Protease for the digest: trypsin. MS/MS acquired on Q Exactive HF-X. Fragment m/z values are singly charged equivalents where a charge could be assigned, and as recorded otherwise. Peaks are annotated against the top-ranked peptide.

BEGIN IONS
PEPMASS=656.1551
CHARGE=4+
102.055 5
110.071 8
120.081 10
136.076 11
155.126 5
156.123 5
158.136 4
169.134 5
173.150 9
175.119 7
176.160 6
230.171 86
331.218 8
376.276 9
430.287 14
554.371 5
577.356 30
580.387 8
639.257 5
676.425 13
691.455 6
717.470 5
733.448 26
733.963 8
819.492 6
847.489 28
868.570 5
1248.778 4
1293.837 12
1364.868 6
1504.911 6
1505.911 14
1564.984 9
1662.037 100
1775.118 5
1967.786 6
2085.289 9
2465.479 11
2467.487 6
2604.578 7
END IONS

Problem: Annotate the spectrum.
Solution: 120.08 is imm(F), 230.17 is cleaved tag, 331.22 is b1, 376.28 is y1, 430.29 is b2, 577.36 is b3, 676.43 is b4, 733.45 is b5, 819.49 is a6, 847.49 is b6, 1364.87 is y5, 1564.98 is y7, 1662.04 is y8, 1775.12 is y9

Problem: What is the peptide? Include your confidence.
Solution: (+229.16)-TVFVGNLPVTC(+57.02)NK(+229.16)K(+229.16)K(+229.16)
Match probability: 0.99